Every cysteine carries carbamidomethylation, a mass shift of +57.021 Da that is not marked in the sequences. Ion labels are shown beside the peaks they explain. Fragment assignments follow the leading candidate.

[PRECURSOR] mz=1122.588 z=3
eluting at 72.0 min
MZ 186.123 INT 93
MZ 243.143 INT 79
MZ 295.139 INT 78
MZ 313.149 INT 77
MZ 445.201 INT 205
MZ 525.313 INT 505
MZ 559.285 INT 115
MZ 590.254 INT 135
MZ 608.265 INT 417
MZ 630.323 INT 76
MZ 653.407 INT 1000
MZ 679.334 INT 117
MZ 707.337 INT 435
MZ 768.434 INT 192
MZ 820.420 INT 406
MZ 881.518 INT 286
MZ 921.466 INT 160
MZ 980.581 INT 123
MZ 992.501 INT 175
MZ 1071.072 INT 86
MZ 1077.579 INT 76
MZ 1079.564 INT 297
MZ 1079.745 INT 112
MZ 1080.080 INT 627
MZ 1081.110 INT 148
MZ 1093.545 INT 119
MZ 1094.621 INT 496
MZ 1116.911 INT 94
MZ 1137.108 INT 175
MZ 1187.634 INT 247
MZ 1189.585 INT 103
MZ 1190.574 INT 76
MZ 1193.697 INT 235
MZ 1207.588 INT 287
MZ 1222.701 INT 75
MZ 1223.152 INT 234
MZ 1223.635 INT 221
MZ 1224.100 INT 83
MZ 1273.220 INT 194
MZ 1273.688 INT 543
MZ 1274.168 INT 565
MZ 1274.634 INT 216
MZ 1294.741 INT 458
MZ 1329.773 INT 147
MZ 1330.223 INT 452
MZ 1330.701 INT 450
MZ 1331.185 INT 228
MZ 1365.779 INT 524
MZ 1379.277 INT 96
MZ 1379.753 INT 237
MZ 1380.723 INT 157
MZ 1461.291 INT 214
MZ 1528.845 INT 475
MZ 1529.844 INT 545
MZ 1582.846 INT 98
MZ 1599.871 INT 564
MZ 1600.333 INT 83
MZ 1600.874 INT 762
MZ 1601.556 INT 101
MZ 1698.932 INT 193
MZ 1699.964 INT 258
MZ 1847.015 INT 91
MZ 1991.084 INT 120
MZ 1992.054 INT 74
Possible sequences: no reliable match
Measured neutral mass: 3364.742 Da

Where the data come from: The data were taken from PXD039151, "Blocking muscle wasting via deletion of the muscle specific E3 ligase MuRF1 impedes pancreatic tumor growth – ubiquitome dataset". The biological source of the sample is Mus musculus. Tibialis anterior muscles pooled per group (3-6 mice), proteins extracted and trypsin digested, diGly (K-ε-GG) peptides enriched with the PTMScan Ubiquitin Remnant Motif kit, LC-MS/MS on Orbitrap Fusion Lumos. Sample conditions: material: tibialis anterior muscle (pooled); extract: diGly (K-ε-GG) ubiquitin remnant peptide enrichment. Proteins were digested with trypsin. Spectra were recorded on Orbitrap Fusion Lumos using HCD fragmentation.